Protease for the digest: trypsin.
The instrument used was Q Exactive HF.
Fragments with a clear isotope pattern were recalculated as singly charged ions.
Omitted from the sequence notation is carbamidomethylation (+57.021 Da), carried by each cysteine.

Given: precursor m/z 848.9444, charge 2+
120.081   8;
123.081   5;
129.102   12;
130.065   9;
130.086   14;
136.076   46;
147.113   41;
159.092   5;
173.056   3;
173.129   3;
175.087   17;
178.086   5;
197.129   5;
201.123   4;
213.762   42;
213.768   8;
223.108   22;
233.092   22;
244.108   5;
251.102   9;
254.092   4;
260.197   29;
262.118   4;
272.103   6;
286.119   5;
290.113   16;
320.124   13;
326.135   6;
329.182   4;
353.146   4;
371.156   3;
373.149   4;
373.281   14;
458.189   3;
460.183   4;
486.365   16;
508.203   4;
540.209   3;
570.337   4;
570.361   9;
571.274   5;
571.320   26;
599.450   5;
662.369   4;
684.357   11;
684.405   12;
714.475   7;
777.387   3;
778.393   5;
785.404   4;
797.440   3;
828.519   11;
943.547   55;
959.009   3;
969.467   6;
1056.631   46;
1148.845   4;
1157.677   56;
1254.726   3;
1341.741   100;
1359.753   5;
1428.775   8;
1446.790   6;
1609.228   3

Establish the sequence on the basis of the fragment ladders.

Neutral precursor mass: 1695.874 Da, from m/z 848.9444 at charge 2+.

Here is the y series, read from the C-terminus and starting from water plus a proton (19.018):
y1 147.113: +128.095 = K
y2 260.197: +113.084 = L/I
y3 373.281: +113.084 = L/I
y4 486.365: +113.084 = L/I
y5 599.450: +113.085 = L/I
y6 714.475: +115.025 = D
y7 828.519: +114.044 = N
y8 943.547: +115.028 = D
y9 1056.631: +113.084 = L/I
y10 1157.677: +101.046 = T
y? 1359.753: +202.076 = a gap, perhaps A + M, or D + S, or T + T
y? 1446.790: +87.037 = S
Last y ion to MH+: 250.09 = a gap, perhaps S + Y

b ladder from the N-terminus, baseline proton = 1.007:
b2 251.102: +250.095 = a gap, perhaps S + Y
b? 540.209: +289.107 = residues not identified by this step

So far the sequence reads [250.095 Da]S[202.076 Da]TLDNDLLLLK, with masses in place of the unread parts. Leu and Ile weigh the same, so both are written L.

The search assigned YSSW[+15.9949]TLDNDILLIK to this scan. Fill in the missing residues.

250.095 Da is YS, whose residues add up to 250.095.
202.076 Da is W[+15.9949], whose residues add up to 202.074.
The peptide's calculated mass is 1695.872 Da.

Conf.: highly likely, 90%
Ion assignments: 1341.741 = y(11)-H2O | 1157.677 = y(10) | 943.547 = y(8) | 136.076 = imm(Y) | 1056.631 = y(9) | 147.113 = y(1) | 260.197 = y(2) | 233.092 = b(2)-H2O | 223.108 = a(2) | 290.113 = internal SW[+15.9949] | 486.365 = y(4) | 373.281 = y(3) | 130.086 = y(1)-NH3 | 320.124 = b(3)-H2O | 129.102 = y(1)-H2O | 828.519 = y(7) | 251.102 = b(2) | 1428.775 = y(12)-H2O | 714.475 = y(6) | 272.103 = internal SW[+15.9949]-H2O | 1446.790 = y(12) | 159.092 = imm(W) | 599.450 = y(5) | 1359.753 = y(11) | 570.337 = y(10)-H2O^2 | 262.118 = internal SW[+15.9949]-CO | 540.209 = b(4) | 458.189 = internal LDND